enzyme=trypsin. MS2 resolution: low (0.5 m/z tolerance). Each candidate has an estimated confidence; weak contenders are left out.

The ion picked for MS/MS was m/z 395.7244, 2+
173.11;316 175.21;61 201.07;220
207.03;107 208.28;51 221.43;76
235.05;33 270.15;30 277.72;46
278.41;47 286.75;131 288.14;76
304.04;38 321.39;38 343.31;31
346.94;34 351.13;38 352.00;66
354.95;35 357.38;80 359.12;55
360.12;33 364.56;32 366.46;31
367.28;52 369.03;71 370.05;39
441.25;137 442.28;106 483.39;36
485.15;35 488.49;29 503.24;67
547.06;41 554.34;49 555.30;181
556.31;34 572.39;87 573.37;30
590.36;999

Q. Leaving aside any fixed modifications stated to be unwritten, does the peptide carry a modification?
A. Nope.

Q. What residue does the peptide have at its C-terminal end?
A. That is arginine (R).

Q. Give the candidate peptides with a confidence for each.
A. SLSNTIR [confident, 98%]

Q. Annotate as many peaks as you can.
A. 175.21 is y1 | 590.36 is y5 | 201.07 is b2 | 572.39 is y5-H2O | 286.75 is y5-H2O++ | 173.11 is a2

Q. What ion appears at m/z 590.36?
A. The peak at m/z 590.36 is assigned to y5, which represents the last 5 residues (SNTIR), charge 1+.

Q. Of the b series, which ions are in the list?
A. b2.